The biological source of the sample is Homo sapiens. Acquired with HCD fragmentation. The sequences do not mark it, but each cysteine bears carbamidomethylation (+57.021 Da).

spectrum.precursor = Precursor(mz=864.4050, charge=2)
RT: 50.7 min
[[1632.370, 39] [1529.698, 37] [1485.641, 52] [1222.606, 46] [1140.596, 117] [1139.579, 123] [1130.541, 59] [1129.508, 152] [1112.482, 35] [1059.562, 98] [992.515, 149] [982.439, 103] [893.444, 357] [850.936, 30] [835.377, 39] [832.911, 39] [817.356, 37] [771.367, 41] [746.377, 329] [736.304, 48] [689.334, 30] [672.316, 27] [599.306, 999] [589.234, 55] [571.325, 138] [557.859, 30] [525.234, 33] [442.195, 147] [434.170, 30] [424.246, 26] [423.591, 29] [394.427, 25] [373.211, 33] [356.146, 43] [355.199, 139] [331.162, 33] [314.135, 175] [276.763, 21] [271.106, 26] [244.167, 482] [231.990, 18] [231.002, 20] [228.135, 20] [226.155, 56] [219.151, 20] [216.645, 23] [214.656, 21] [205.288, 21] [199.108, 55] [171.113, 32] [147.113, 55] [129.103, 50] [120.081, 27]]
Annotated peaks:
y1+	147.113
y2+	244.167
y3+	373.211
y5+	599.306
y6+	746.377
y7+	893.444
y8+	992.515
y9+	1139.579
y12+	1529.698
b2+	199.108
b3+	314.135
b4+	442.195
b5+	589.234
b6+	736.304
b7+	835.377
b8+	982.439
b9+	1129.508
y1-H2O+	129.103
y2-H2O+	226.155
y3-H2O+	355.199
b5-CH4SO+	525.234
b7-CH4SO+	771.367
b7-H2O+	817.356
b9-NH3+	1112.482
a2+	171.113
int(PEE)	356.146
imm F	120.081
ID: PTDQM(ox)FVFFPEEPK, 99%
Formula: C81H114N16O24S | Precursor error: +2.4 ppm | Source protein: DNA-directed RNA polymerases I, II, and III subunit RPABC1 (POLR2E, P19388) | Order not fixed by the main ion series: P1-T2, P10-E11